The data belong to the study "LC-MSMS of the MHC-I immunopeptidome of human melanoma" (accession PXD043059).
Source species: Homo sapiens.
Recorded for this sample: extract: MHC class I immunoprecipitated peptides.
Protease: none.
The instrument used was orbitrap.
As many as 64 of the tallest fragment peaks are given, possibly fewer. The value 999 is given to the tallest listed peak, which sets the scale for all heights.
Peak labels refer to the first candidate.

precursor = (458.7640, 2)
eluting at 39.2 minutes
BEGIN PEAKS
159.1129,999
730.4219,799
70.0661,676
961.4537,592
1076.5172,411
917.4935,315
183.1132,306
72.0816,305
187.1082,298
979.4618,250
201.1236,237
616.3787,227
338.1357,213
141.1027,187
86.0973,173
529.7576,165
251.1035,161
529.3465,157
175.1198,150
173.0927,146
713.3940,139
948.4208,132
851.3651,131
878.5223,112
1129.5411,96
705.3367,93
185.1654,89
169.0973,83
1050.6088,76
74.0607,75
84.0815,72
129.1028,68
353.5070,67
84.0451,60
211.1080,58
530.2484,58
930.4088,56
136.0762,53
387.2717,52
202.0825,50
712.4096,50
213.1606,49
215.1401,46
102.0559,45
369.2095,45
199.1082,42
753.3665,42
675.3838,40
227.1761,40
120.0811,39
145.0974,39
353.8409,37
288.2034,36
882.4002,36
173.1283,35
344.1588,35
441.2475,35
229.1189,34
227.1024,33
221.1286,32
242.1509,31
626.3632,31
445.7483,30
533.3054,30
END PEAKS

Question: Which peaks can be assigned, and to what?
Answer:
175.1198: y1
288.2034: y2
387.2717: y3
529.3465: y5
616.3787: y6
730.4219: y7
187.1082: b2
712.4096: y7-18
713.3940: y7-17
169.0973: b2-18
159.1129: a2
242.1509: AAV internal
344.1588: NSAA internal
72.0816: immonium V
86.0973: immonium L/I

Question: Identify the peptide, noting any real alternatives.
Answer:
  SVNSAAVLR (confidence 99%)

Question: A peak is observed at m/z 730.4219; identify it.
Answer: m/z 730.4219 is y7: the last 7 residues (NSAAVLR), charge 1+.

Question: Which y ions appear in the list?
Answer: y1, y2, y3, y5, y6 and y7.